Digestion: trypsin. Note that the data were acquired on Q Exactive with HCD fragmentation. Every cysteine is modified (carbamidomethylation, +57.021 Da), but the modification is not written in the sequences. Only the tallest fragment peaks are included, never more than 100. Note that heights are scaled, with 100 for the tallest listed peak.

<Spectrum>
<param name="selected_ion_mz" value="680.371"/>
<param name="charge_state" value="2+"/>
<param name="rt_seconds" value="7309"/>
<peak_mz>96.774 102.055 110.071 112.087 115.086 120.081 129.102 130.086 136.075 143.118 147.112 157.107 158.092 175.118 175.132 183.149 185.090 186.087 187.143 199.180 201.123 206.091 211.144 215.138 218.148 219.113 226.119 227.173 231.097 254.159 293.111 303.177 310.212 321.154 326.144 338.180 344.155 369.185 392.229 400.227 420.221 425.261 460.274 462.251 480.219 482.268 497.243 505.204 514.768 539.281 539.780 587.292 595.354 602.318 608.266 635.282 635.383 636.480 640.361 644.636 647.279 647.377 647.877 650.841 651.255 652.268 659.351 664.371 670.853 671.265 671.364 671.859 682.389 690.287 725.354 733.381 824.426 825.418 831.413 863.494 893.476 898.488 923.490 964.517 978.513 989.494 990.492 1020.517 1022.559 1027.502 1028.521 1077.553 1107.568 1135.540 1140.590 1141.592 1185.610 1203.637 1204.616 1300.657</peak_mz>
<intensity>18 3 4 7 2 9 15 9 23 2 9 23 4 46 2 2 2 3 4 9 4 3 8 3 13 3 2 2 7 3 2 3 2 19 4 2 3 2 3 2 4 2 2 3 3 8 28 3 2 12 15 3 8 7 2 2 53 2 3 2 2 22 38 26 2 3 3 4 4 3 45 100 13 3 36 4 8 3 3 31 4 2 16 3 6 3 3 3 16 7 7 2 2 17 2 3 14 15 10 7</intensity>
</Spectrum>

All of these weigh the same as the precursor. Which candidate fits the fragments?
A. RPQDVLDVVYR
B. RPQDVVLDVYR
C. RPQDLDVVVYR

Best fit: C

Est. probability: 99%
Fragment assignments:
  175.118 y1 +R
  338.180 y2 +Y
  635.383 y5 +VVV
  863.494 y7 +LD
  978.513 y8 +D
  1203.637 y10 +PQ
  602.318 y10++
  254.159 b2 +RP
  497.243 b4 +QD
  725.354 b6 +LD
  824.426 b7 +V
  923.490 b8 +V
  462.251 b8++
  1022.559 b9 +V
  1185.610 b10 +Y
  157.107 y1-H2O
  158.092 y1-NH3
  321.154 y2-NH3
  420.221 y3-NH3
  733.381 y6-NH3
  480.219 b4-NH3
  671.364 parent-H2O++
  671.859 parent-NH3++
  226.119 internal-PQ
  112.087 Imm-R-NH3
  136.075 Imm-Y